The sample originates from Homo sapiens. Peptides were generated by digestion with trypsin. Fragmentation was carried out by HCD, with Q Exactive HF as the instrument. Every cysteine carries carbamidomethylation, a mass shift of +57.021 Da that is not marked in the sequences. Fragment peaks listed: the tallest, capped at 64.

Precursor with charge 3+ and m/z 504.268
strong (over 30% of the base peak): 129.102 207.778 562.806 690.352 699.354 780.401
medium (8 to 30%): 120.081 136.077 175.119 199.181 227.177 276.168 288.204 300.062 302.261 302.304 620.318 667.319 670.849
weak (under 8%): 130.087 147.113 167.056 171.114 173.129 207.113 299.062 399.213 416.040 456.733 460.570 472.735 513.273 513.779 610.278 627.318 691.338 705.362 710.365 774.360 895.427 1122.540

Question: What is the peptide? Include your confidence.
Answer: IGTDVLSTRYETR (near certain, 99%)

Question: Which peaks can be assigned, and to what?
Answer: 136.077 is Y immonium; 171.114 is b2+; 175.119 is y1+; 276.168 is y2+; 456.733 is y7++; 513.273 is y8++; 513.779 is y8++ M+1; 562.806 is y9++; 620.318 is y10++; 670.849 is y11++; 690.352 is y12-H2O++; 699.354 is y12++; 895.427 is y7-NH3+

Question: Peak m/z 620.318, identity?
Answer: That peak, m/z 620.318, is y10++: the last 10 residues (DVLSTRYETR), charge 2+.

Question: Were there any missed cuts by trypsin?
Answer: No cut occurred after R9, so the count is 1.

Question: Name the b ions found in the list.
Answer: b2.